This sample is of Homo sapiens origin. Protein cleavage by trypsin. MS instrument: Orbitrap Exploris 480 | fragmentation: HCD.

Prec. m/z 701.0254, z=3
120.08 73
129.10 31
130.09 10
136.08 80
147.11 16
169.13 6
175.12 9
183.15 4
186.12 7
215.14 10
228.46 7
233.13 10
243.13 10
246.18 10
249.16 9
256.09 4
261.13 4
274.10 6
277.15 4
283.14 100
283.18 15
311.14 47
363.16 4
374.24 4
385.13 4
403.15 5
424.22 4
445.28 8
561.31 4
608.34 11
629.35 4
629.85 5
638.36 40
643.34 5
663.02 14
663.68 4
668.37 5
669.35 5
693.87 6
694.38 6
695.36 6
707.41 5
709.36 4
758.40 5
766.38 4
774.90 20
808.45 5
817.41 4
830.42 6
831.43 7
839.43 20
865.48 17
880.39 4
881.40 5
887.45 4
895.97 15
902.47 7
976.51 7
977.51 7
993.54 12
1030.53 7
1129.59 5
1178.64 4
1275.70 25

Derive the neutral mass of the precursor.
It is 2100.054 Da, since (m/z − 1.00728) × 3 gives that value.

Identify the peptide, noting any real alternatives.
1. FYIEGSEPGKQGTVYAQVK	0.99

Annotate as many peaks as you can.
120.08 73 F immonium
129.10 31 y1-H2O
130.09 10 y1-NH3
136.08 80 Y immonium
147.11 16 y1
169.13 6 ?
175.12 9 ?
183.15 4 ?
186.12 7 internal-GK
215.14 10 internal-IE-CO
228.46 7 ?
233.13 10 ?
243.13 10 internal-IE
246.18 10 y2
249.16 9 internal-YI-CO
256.09 4 internal-EGS-H2O
261.13 4 ?
274.10 6 internal-EGS
277.15 4 internal-YI
283.14 100 a2
283.18 15 internal-PGK
311.14 47 b2
363.16 4 internal-YAQ
374.24 4 y3
385.13 4 ?
403.15 5 internal-EGSE
424.22 4 b3
445.28 8 y4
561.31 4 ?
608.34 11 y5
629.35 4 y12-H2O++
629.85 5 y12-NH3++
638.36 40 y12++
643.34 5 ?
663.02 14 ?
663.68 4 ?
668.37 5 ?
669.35 5 ?
693.87 6 y13-H2O++
694.38 6 ?
695.36 6 ?
707.41 5 y6
709.36 4 ?
758.40 5 ?
766.38 4 ?
774.90 20 y15++
808.45 5 y7
817.41 4 ?
830.42 6 y16-H2O++
831.43 7 ?
839.43 20 y16++
865.48 17 y8
880.39 4 ?
881.40 5 ?
887.45 4 y17-NH3++
895.97 15 y17++
902.47 7 ?
976.51 7 y9-NH3
977.51 7 y18++
993.54 12 y9
1030.53 7 ?
1129.59 5 ?
1178.64 4 y11
1275.70 25 y12

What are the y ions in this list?
y1, y2, y3, y4, y5, y6, y7, y8, y9, y11, y12, y15, y16, y17 and y18.

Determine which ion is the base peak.
The annotation at m/z 283.14 is a2, which stands for the first 2 residues (FY), charge 1+, minus CO.

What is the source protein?
Mitochondrial import inner membrane translocase subunit Tim21 (TIMM21, Q9BVV7), residues 195 to 213.

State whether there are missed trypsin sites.
missed=1; after K10.